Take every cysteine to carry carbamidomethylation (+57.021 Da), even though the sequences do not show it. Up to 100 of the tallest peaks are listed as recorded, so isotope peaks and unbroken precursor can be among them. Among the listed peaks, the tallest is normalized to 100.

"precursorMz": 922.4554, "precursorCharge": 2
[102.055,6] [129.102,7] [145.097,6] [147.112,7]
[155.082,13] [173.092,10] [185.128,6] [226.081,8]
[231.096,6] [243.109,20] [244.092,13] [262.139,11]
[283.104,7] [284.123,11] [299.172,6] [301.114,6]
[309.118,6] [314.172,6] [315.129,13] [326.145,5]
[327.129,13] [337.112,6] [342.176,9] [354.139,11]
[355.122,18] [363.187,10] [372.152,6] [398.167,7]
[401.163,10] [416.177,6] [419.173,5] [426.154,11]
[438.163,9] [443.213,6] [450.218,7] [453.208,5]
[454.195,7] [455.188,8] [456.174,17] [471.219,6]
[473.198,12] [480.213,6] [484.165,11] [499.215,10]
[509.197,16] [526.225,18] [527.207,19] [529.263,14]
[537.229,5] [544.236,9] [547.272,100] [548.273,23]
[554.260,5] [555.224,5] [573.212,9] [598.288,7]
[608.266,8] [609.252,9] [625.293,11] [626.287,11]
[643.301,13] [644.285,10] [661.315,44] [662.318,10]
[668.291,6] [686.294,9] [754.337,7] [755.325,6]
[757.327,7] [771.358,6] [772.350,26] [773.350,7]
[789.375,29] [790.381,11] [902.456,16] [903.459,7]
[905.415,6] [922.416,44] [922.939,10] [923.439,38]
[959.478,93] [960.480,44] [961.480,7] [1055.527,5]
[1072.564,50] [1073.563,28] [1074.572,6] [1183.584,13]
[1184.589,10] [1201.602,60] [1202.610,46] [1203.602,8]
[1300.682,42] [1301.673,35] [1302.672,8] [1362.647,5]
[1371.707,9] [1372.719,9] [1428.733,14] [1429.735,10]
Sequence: ATENGAVELGIQNPSTDK, probability 99%
Chemical formula: C76H126N22O31
Bond coverage: 15 of 17
Precursor neutral mass: 1842.896 Da
Order taken from the database: A1-T2, E3-N4
Peak annotations: E immonium = 102.055; y_1-18 = 129.102; a_2 = 145.097; y_1 = 147.112; b_2-18 = 155.082; b_2 = 173.092; int. EN-18 = 226.081; int. TE = 231.096; int. QN = 243.109; int. EN = 244.092; y_2 = 262.139; int. ENG-18 = 283.104; b_3-18 = 284.123; int. GIQ = 299.172; int. ENG = 301.114; int. NGAV = 342.176; y_3 = 363.187; int. ENGA = 372.152; b_4-18 = 398.167; int. PSTD = 401.163; b_4 = 416.177; y_4 = 450.218; b_5-18 = 455.188; b_5-17 = 456.174; b_5 = 473.198; b_6-18 = 526.225; b_6-17 = 527.207; y_5-18 = 529.263; b_6 = 544.236; y_5 = 547.272; y_5 M+1 = 548.273; b_7-18 = 625.293; b_7 = 643.301; y_6-17 = 644.285; y_6 = 661.315; y_6 M+1 = 662.318; b_8-18 = 754.337; b_8-17 = 755.325; y_7-18 = 771.358; b_8 = 772.350; b_8 M+1 = 773.350; y_7 = 789.375; y_7 M+1 = 790.381; y_8 = 902.456; y_8 M+1 = 903.459; y_9 = 959.478; y_9 M+1 = 960.480; y_9 M+2 = 961.480; b_11 = 1055.527; y_10 = 1072.564; y_10 M+1 = 1073.563; y_10 M+2 = 1074.572; b_12 = 1183.584; b_12 M+1 = 1184.589; y_11 = 1201.602; y_11 M+1 = 1202.610; y_12 = 1300.682; y_13 = 1371.707; y_13 M+1 = 1372.719; y_14 = 1428.733; y_14 M+1 = 1429.735

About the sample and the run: The fragmentation method was HCD. No biological sample was used; the peptides were synthesised.